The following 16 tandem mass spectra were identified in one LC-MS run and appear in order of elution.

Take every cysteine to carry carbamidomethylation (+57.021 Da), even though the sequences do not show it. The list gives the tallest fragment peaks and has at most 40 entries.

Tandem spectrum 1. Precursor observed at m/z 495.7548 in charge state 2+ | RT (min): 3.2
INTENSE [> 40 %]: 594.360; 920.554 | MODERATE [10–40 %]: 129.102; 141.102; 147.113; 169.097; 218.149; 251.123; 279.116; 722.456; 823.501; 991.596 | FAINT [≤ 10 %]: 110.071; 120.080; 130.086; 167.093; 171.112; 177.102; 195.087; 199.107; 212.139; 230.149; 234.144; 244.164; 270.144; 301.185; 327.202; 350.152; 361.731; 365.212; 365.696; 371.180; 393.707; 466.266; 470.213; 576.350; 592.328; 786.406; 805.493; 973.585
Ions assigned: {"147.11": "y1", "234.14": "y2", "592.33": "y6", "786.41": "y8", "393.71": "y8^2", "470.21": "b5", "129.10": "y1-H2O", "130.09": "y1-NH3", "177.10": "a2", "110.07": "imm. H", "120.08": "imm. F"}
Top hit: GFGHASSLSK
Est. probability: 90%
Formula: C43H67N13O14

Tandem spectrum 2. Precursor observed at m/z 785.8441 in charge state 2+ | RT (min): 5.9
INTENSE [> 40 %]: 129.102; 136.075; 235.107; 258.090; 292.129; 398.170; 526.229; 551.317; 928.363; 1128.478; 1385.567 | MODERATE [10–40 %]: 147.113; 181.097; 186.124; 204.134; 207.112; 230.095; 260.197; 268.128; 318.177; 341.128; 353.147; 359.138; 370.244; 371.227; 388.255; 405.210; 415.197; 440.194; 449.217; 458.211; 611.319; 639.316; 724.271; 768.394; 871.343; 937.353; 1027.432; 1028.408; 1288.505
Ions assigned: {"147.11": "y1", "204.13": "y2", "318.18": "y3", "449.22": "y4", "724.27": "y6", "871.34": "y7", "928.36": "y8", "1027.43": "y9", "1128.48": "y10", "1288.51": "y11", "1385.57": "y12", "186.12": "b2", "129.10": "y1-H2O", "341.13": "int PCT-H2O", "359.14": "int PCT", "405.21": "int TVGF"}
Top hit: GKPCTVGFCDMNGK
Est. probability: 99%
Formula: C64H103N19O21S3

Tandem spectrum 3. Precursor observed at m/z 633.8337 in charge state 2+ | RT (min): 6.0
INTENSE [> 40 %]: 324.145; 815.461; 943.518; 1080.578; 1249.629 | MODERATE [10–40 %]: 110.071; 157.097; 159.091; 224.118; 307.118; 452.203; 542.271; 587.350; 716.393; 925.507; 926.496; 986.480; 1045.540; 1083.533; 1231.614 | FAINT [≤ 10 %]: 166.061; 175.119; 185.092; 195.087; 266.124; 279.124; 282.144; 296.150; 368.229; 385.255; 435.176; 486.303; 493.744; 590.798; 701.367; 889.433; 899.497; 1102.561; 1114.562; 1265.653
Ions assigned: {"175.12": "y1", "385.26": "y3", "486.30": "y4", "587.35": "y5", "716.39": "y6", "815.46": "y7", "943.52": "y8", "1080.58": "y9", "324.15": "b2", "452.20": "b3", "368.23": "y3-NH3", "925.51": "y8-H2O", "926.50": "y8-NH3", "435.18": "b3-NH3", "296.15": "a2", "266.12": "int HQ", "110.07": "imm. H", "159.09": "imm. W"}
Top hit: WHQVETTPLR
Est. probability: 99%
Formula: C57H87N17O16

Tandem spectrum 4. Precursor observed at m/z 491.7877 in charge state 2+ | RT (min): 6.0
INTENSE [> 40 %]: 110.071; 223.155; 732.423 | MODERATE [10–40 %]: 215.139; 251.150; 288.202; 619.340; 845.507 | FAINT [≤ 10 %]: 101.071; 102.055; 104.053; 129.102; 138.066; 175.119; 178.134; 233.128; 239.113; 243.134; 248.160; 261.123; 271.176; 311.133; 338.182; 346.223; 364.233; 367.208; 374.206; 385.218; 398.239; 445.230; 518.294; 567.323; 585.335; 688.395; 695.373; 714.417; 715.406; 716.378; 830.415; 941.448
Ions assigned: {"175.12": "y1", "288.20": "y2", "518.29": "y4", "619.34": "y5", "732.42": "y6", "845.51": "y7", "251.15": "b2", "364.23": "b3", "695.37": "b6", "271.18": "y2-NH3", "714.42": "y6-H2O", "346.22": "b3-H2O", "223.16": "a2", "215.14": "int LT", "243.13": "int EL", "445.23": "int LTTE", "102.06": "imm. E", "110.07": "imm. H"}
Top hit: HILTTELR
Est. probability: 99%
Formula: C43H75N13O13

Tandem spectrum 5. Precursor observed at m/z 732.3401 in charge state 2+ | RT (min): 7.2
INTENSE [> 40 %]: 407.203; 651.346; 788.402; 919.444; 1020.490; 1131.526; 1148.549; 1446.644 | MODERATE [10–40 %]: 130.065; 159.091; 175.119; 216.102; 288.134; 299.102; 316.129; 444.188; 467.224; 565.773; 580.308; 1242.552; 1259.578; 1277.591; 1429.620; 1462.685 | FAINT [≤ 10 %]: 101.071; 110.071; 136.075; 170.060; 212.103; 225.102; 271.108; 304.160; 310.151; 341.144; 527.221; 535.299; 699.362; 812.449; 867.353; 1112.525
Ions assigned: {"175.12": "y1", "304.16": "y2", "467.22": "y3", "580.31": "y4", "651.35": "y5", "788.40": "y6", "919.44": "y7", "1020.49": "y8", "1148.55": "y9", "1277.59": "y10", "316.13": "b2", "444.19": "b3", "1131.53": "y9-NH3", "565.77": "y9-H2O^2", "1259.58": "y10-H2O", "527.22": "b4-H2O", "288.13": "a2", "101.07": "imm. Q", "110.07": "imm. H", "136.08": "imm. Y", "159.09": "imm. W"}
Top hit: WEQTMHAIYER
Est. probability: 99%
Formula: C65H94N18O19S

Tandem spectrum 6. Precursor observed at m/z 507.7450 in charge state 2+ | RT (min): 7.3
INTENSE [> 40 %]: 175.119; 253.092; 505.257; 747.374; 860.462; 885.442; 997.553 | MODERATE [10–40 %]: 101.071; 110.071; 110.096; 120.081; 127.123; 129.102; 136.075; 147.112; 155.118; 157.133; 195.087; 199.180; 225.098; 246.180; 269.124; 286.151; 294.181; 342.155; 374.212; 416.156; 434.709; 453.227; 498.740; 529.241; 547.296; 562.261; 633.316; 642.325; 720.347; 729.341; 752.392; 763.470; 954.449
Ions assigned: {"175.12": "y1", "453.23": "y3", "729.34": "y5", "885.44": "y6", "286.15": "b2", "562.26": "b4", "434.71": "y6-NH3^2", "269.12": "b2-NH3", "498.74": "precursor-H2O^2", "120.08": "imm. F"}
Top hit: ERFEMFR
Est. probability: 95%
Formula: C45H67N13O12S

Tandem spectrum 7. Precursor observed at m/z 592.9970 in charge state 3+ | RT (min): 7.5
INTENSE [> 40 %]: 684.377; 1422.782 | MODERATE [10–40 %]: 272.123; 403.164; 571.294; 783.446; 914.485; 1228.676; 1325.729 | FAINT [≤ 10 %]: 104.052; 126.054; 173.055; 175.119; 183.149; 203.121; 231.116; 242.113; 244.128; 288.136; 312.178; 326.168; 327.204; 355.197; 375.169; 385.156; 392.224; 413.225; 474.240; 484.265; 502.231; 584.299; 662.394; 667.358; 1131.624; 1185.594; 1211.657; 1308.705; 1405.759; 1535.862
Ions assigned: {"175.12": "y1", "662.39": "y6", "1131.62": "y10", "1228.68": "y11", "1325.73": "y12", "1422.78": "y13", "1535.86": "y14", "242.11": "b3", "355.20": "b4", "1211.66": "y11-NH3", "1308.71": "y12-NH3", "1405.76": "y13-NH3", "327.20": "a4"}
Top hit: SGPLPPPPSERPPPPVR
Est. probability: 90%
Formula: C81H129N23O22

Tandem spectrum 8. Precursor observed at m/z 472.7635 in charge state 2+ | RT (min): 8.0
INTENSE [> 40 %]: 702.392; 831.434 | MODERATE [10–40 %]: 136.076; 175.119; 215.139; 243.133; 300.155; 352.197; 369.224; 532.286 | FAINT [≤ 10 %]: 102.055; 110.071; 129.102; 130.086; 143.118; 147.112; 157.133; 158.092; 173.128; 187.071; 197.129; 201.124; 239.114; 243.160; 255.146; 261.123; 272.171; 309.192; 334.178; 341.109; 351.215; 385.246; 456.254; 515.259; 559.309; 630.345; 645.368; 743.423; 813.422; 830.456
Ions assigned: {"175.12": "y1", "272.17": "y2", "369.22": "y3", "532.29": "y4", "645.37": "y5", "702.39": "y6", "831.43": "y7", "243.13": "b2", "300.16": "b3", "158.09": "y1-NH3", "255.15": "y2-NH3", "351.22": "y3-H2O", "352.20": "y3-NH3", "515.26": "y4-NH3", "813.42": "y7-H2O", "215.14": "a2", "187.07": "int EG", "261.12": "int YP", "334.18": "int GLY", "102.06": "imm. E", "136.08": "imm. Y"}
Top hit: IEGLYPPR
Est. probability: 99%
Formula: C44H69N11O12

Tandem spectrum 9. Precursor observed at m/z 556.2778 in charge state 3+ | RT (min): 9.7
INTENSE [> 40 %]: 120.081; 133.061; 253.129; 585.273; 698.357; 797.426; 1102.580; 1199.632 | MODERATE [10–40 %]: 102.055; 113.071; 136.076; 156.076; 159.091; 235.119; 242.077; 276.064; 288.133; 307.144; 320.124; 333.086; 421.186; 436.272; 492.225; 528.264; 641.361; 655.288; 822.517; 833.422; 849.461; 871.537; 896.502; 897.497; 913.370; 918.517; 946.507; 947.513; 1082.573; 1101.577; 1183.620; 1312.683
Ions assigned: {"307.14": "y2", "421.19": "y3", "492.23": "y4", "655.29": "y5", "913.37": "y7", "641.36": "b6", "113.07": "b2-H2O^2", "102.06": "imm. E", "136.08": "imm. Y"}
Top hit: KNVDAILEEYANCK
Est. probability: 90%
Formula: C71H115N19O25S

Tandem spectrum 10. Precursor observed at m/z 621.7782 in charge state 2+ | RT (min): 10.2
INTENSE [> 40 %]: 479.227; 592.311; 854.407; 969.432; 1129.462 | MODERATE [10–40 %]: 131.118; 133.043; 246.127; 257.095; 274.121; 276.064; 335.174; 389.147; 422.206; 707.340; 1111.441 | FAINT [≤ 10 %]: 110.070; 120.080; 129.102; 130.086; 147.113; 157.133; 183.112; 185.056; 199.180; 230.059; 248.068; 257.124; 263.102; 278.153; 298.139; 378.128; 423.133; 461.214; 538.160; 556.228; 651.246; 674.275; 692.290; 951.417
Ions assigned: {"147.11": "y1", "278.15": "y2", "335.17": "y3", "422.21": "y4", "479.23": "y5", "592.31": "y6", "707.34": "y7", "854.41": "y8", "969.43": "y9", "1129.46": "y10", "274.12": "b2", "389.15": "b3", "651.25": "b5", "129.10": "y1-H2O", "130.09": "y1-NH3", "461.21": "y5-H2O", "951.42": "y9-H2O", "556.23": "y10-H2O^2", "246.13": "a2", "248.07": "int CD-CO", "263.10": "int DF", "276.06": "int CD", "378.13": "int DFD", "423.13": "int CDF", "538.16": "int CDFD", "120.08": "imm. F", "133.04": "imm. C(cam)"}
Top hit: ICDFDLGSGMK
Est. probability: 99%
Formula: C52H83N13O18S2

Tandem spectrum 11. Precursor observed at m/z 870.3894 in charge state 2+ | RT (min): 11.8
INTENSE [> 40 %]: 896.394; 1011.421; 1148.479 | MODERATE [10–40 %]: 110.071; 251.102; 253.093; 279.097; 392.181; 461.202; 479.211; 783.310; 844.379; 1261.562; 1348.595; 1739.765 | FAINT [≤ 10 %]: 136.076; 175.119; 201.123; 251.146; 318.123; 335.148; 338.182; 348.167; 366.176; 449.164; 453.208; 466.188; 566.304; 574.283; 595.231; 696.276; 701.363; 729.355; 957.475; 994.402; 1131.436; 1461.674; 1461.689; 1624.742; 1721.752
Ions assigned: {"175.12": "y1", "335.15": "y2", "466.19": "y3", "595.23": "y4", "696.28": "y5", "783.31": "y6", "896.39": "y7", "1011.42": "y8", "1148.48": "y9", "1261.56": "y10", "1348.60": "y11", "1461.69": "y12", "1624.74": "y13", "279.10": "b2", "392.18": "b3", "479.21": "b4", "729.36": "b6", "844.38": "b7", "318.12": "y2-NH3", "449.16": "y3-NH3", "994.40": "y8-NH3", "461.20": "b4-H2O", "574.28": "b5-H2O", "251.10": "a2", "701.36": "a6", "1739.77": "precursor", "201.12": "int LS", "253.09": "int HD", "338.18": "int SLH", "366.18": "int LHD", "453.21": "int SLHD", "110.07": "imm. H", "136.08": "imm. Y"}
Top hit: DYLSLHDISTEMCR
Est. probability: 99%
Formula: C72H114N20O26S2

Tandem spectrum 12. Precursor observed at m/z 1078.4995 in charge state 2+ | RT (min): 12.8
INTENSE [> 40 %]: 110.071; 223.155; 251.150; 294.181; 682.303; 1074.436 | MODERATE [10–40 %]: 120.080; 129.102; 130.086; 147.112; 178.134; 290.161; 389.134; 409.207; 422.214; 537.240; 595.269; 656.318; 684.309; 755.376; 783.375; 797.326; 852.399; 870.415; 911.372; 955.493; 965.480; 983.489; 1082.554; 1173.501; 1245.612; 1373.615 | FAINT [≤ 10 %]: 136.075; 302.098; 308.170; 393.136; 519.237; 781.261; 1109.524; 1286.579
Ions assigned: {"147.11": "y1", "294.18": "y2", "409.21": "y3", "595.27": "y5", "682.30": "y6", "797.33": "y7", "911.37": "y8", "1074.44": "y9", "1173.50": "y10", "1286.58": "y11", "1373.62": "y12", "251.15": "b2", "308.17": "b3", "422.21": "b4", "537.24": "b5", "684.31": "b6", "783.38": "b7", "870.42": "b8", "983.49": "b9", "1082.55": "b10", "1245.61": "b11", "129.10": "y1-H2O", "130.09": "y1-NH3", "290.16": "b3-H2O", "852.40": "b8-H2O", "965.48": "b9-H2O", "223.16": "a2", "656.32": "a6", "755.38": "a7", "955.49": "a9", "302.10": "int GED", "393.14": "int YND", "110.07": "imm. H", "120.08": "imm. F", "136.08": "imm. Y"}
Top hit: HLGNDFVSIVYNDSGEDFK
Est. probability: 99%
Formula: C96H138N24O33

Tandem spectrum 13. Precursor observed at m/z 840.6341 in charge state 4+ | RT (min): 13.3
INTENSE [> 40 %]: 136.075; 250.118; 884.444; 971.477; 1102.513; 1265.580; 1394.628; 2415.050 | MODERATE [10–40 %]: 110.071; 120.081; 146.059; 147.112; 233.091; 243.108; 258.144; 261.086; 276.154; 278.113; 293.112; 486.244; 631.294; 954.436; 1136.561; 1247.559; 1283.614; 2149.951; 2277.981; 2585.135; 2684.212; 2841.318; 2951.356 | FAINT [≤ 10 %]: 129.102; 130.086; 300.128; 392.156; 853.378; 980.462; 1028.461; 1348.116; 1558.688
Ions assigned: {"147.11": "y1", "276.15": "y2", "631.29": "y5", "884.44": "y7", "971.48": "y8", "486.24": "y8^2", "1102.51": "y9", "1265.58": "y10", "1394.63": "y11", "2277.98": "y18", "2415.05": "y19", "2585.14": "y21", "2684.21": "y22", "278.11": "b2", "392.16": "b3", "129.10": "y1-H2O", "130.09": "y1-NH3", "258.14": "y2-H2O", "1247.56": "y10-H2O", "2951.36": "y25-NH3", "261.09": "b2-NH3", "250.12": "a2", "243.11": "int NQ", "293.11": "int YE", "300.13": "int NQG", "110.07": "imm. H", "120.08": "imm. F", "136.08": "imm. Y"}
Top hit: NYNQGVVGLHEEISDFYEYMSPRPEEEK
Est. probability: 99%
Formula: C148H215N37O51S

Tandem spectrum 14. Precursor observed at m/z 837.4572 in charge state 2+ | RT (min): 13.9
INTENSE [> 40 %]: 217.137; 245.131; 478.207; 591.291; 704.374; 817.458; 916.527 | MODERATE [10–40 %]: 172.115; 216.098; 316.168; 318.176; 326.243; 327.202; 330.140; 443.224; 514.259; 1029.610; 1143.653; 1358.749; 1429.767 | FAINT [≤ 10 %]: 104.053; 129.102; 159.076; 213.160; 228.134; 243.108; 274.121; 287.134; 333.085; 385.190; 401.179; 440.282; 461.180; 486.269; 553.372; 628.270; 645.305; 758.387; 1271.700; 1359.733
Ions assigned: {"318.18": "y3", "478.21": "y4", "591.29": "y5", "704.37": "y6", "817.46": "y7", "916.53": "y8", "1029.61": "y9", "1143.65": "y10", "1271.70": "y11", "1358.75": "y12", "245.13": "b2", "316.17": "b3", "645.31": "b6", "758.39": "b7", "129.10": "y1-H2O", "461.18": "y4-NH3", "385.19": "b4-H2O", "628.27": "b6-NH3", "217.14": "a2", "159.08": "int AS", "213.16": "int IV", "216.10": "int SQ", "228.13": "int NI", "243.11": "int QN", "274.12": "int LC", "287.13": "int ASQ", "326.24": "int IVI", "327.20": "int NIV", "330.14": "int SQN", "401.18": "int ASQN", "440.28": "int NIVI", "443.22": "int SQNI", "104.05": "imm. M"}
Top hit: MLASQNIVIILCGNK
Est. probability: 99%
Formula: C72H128N20O21S2

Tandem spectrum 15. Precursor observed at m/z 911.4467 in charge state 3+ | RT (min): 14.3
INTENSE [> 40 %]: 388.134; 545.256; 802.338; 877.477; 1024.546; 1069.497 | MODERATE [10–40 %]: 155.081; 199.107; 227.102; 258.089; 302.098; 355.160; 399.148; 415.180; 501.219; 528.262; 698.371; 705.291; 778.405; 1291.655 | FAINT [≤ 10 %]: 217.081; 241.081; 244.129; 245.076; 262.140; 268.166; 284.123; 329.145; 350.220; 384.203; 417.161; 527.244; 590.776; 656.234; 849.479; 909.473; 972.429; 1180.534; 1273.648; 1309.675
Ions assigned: {"262.14": "y2", "545.26": "y5", "705.29": "y6", "802.34": "y7", "1069.50": "y10", "245.08": "b2", "302.10": "b3", "415.18": "b4", "528.26": "b5", "778.41": "b7", "877.48": "b8", "1024.55": "b9", "1309.68": "b12", "244.13": "y2-H2O", "527.24": "y5-H2O", "1180.53": "y11-NH3", "1291.66": "b12-H2O", "217.08": "a2", "849.48": "a8", "155.08": "int PG", "199.11": "int TP", "227.10": "int PE", "258.09": "int PC", "268.17": "int PGL", "284.12": "int PGE", "350.22": "int IHV", "355.16": "int PEQ", "384.20": "int HVF", "399.15": "int PGED", "656.23": "int PCPGED"}
Top hit: DEGLIIHVFPSTPEQPGLPCPGEDK
Est. probability: 99%
Formula: C121H186N30O40S

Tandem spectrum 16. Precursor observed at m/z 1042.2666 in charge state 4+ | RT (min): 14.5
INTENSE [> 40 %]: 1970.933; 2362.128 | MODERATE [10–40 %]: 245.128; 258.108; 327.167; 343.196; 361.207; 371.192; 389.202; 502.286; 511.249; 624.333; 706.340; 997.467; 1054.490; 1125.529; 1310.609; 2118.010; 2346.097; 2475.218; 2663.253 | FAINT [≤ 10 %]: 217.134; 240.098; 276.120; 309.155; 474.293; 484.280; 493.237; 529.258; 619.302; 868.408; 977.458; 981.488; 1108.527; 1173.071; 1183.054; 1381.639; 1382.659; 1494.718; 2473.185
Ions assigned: {"619.30": "y5", "706.34": "y6", "997.47": "y9", "1054.49": "y10", "1125.53": "y11", "1310.61": "y13", "1381.64": "y14", "1494.72": "y15", "1970.93": "y19", "2118.01": "y20", "2362.13": "y22", "2475.22": "y23", "2663.25": "y25", "276.12": "b3", "389.20": "b4", "502.29": "b5", "977.46": "y19-NH3^2", "1173.07": "y22-NH3^2", "258.11": "b3-H2O", "371.19": "b4-H2O", "484.28": "b5-H2O", "361.21": "a4", "474.29": "a5", "217.13": "int PF-CO", "245.13": "int PF", "309.16": "int PTQ-H2O", "327.17": "int PTQ", "343.20": "int ITAG", "529.26": "int PTQTT"}
Top hit: TSSLIPTQTTITAGMGMLPFFPNQHIAGQAGPGHSNTQEK
Est. probability: 90%
Formula: C181H285N51O58S2

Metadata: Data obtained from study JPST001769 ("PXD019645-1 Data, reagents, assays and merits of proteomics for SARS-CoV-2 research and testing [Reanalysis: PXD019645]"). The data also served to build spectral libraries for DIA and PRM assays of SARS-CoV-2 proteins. The digesting enzyme was trypsin. Instrument = Orbitrap Fusion Lumos.